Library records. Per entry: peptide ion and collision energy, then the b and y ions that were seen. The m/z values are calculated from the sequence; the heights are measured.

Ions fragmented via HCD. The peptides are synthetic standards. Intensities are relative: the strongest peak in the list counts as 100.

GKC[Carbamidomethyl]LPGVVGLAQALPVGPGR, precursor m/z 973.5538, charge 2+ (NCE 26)
1600.953 (5)(y17) 1560.893 (3)(b16)
1487.869 (100)(y16) 1390.817 (9)(y15)
1364.772 (31)(b14) 1333.795 (5)(y14)
1251.688 (7)(b13) 1234.727 (45)(y13)
1180.651 (7)(b12) 1135.658 (56)(y12)
1078.637 (7)(y11) 1052.592 (9)(b11)
981.555 (13)(b10) 965.553 (31)(y10)
894.516 (16)(y9) 880.996 (3)(y18^2)
868.471 (4)(b9) 811.449 (36)(b8)
800.980 (11)(y17^2) 766.457 (14)(y8)
744.438 (39)(y16^2) 712.381 (33)(b7)
695.420 (12)(y7) 613.313 (4)(b6)
582.336 (79)(y6) 556.291 (7)(b5)
459.238 (93)(b4) 386.215 (16)(y4)
346.154 (22)(b3) 329.193 (7)(y3)
186.124 (8)(b2) 175.119 (3)(y1)

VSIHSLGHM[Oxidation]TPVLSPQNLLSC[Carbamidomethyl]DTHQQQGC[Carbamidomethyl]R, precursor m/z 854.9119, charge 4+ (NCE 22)
1220.079 (13)(y21^2) 1169.555 (58)(y20^2)
1079.530 (15)(b10) 1071.494 (38)(y18^2)
1014.952 (66)(y17^2) 994.132 (17)(y26^3)
978.483 (9)(b9) 971.436 (91)(y16^2)
927.427 (8)(y24^3) 922.910 (6)(y15^2)
907.965 (6)(b17^2) 858.881 (12)(y14^2)
831.447 (9)(b8) 813.722 (14)(y21^3)
801.859 (9)(y13^2) 786.914 (6)(b15^2)
780.039 (46)(y20^3) 776.347 (9)(y6)
745.317 (13)(y12^2) 738.387 (49)(b14^2)
694.871 (63)(b13^2) 688.775 (8)(y11^2)
676.971 (12)(y17^3) 648.288 (58)(y5)
647.960 (44)(y16^3) 638.329 (75)(b12^2)
637.367 (9)(b6) 588.795 (9)(b11^2)
540.269 (100)(b10^2) 507.730 (16)(y8^2)
489.745 (36)(b9^2) 437.251 (9)(b4)
416.227 (6)(b8^2) 392.171 (5)(y3)
175.119 (5)(y1)

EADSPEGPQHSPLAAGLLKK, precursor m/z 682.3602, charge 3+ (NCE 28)
997.640 (4)(y10) 958.515 (5)(y19^2)
922.997 (27)(y18^2) 910.608 (9)(y9)
865.483 (19)(y17^2) 821.967 (100)(y16^2)
773.441 (11)(y15^2) 708.920 (38)(y14^2)
700.472 (7)(y7) 680.409 (12)(y13^2)
629.434 (7)(y6) 567.853 (2)(y11^2)
558.397 (5)(y5) 499.324 (2)(y10^2)
455.808 (6)(y9^2) 403.146 (5)(b4)
388.292 (3)(y3) 316.114 (4)(b3)
275.208 (3)(y2) 201.087 (8)(b2)
147.113 (5)(y1)

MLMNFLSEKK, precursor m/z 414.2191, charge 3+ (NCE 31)
996.518 (13)(y8) 865.478 (59)(y7)
751.435 (38)(y6) 637.284 (11)(b5)
604.366 (37)(y5) 555.305 (10)(y9^2)
498.763 (18)(y8^2) 491.282 (100)(y4)
490.215 (13)(b4) 433.243 (11)(y7^2)
404.250 (10)(y3) 376.221 (4)(y6^2)
376.172 (6)(b3) 275.208 (49)(y2)
245.132 (38)(b2) 147.113 (19)(y1)

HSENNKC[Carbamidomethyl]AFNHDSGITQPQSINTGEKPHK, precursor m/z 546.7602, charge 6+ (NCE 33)
1110.590 (13)(y10) 911.476 (11)(y17^2)
910.474 (19)(y8) 856.366 (41)(b15^2)
799.824 (100)(b14^2) 796.431 (20)(y7)
727.797 (15)(b12^2) 695.383 (19)(y6)
668.354 (89)(y12^2) 646.329 (9)(y18^3)
619.828 (13)(y11^2) 604.929 (30)(b16^3)
582.227 (15)(b5) 571.246 (23)(b15^3)
555.799 (58)(y10^2) 533.552 (94)(b14^3)
514.544 (9)(b13^3) 509.319 (8)(y4)
485.534 (14)(b12^3) 471.198 (14)(b8^2)
468.184 (9)(b4) 455.741 (36)(y8^2)
445.905 (64)(y12^3) 398.719 (11)(y7^2)
381.224 (42)(y3) 284.172 (12)(y2)
225.098 (21)(b2) 147.113 (31)(y1)

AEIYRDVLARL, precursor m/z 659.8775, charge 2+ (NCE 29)
1031.552 (14)(b9) 960.515 (15)(b8)
847.431 (10)(b7) 748.362 (47)(b6)
686.420 (22)(y6) 633.336 (9)(b5)
624.359 (2)(y10^2) 594.330 (50)(b10^2)
571.393 (47)(y5) 559.838 (100)(y9^2)
503.296 (17)(y8^2) 472.324 (7)(y4)
421.764 (3)(y7^2) 359.240 (8)(y3)
314.171 (10)(b3) 288.203 (5)(y2)
201.087 (30)(b2) 132.102 (4)(y1)

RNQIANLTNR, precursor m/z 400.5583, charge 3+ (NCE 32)
801.458 (1)(y7) 697.374 (16)(b6)
688.374 (17)(y6) 617.337 (41)(y5)
583.331 (11)(b5) 512.294 (27)(b4)
503.294 (16)(y4) 405.733 (1)(b7^2)
399.210 (100)(b3) 390.210 (31)(y3)
349.191 (1)(b6^2) 289.162 (10)(y2)
271.151 (14)(b2) 256.651 (2)(b4^2)
252.150 (1)(y4^2) 200.109 (11)(b3^2)
195.608 (1)(y3^2) 175.119 (15)(y1)